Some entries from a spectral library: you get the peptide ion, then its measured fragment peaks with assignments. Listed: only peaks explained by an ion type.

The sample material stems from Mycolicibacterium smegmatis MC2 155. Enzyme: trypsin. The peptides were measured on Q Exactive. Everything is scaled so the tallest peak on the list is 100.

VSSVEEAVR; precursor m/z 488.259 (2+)
72.0814 100 "imm(V)" / 159.1124 23 "a(2)" /
169.0967 5 "b(2)-18" / 175.1187 18 "y(1)" /
187.1071 11 "b(2)" / 256.1286 8 "b(3)-18" /
345.2230 8 "y(3)" / 474.2665 8 "y(4)" /
603.3098 18 "y(5)" / 702.3820 6 "y(6)" /
789.4070 14 "y(7)" / 876.4352 10 "y(8)"
ID confidence: almost certain

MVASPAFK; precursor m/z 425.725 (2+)
70.0659 98 "imm(P)" / 72.0815 61 "imm(V)" /
84.0814 36 "imm(K-17)" / 104.0532 82 "imm(M)" /
120.0807 27 "imm(F)" / 129.1021 34 "y(1)-18" /
147.1126 19 "y(1)" / 203.1208 100 "a(2)" /
294.1807 29 "y(2)" / 462.2713 30 "y(4)" /
620.3405 17 "y(6)"
ID confidence: highly likely

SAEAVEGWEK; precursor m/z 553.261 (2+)
84.0450 33 "imm(E-18)" / 84.0813 27 "imm(K-17)" /
102.0552 50 "imm(E)" / 129.1020 29 "y(1)-18" /
130.0863 20 "y(1)-17" / 131.0814 100 "a(2)" /
147.1126 34 "y(1)" / 159.0765 76 "b(2)" /
159.0915 21 "imm(W)" / 258.1443 21 "y(2)-18" /
288.1185 20 "b(3)" / 519.2534 27 "y(4)" /
648.2973 25 "y(5)" / 818.3985 19 "y(7)"
ID confidence: almost certain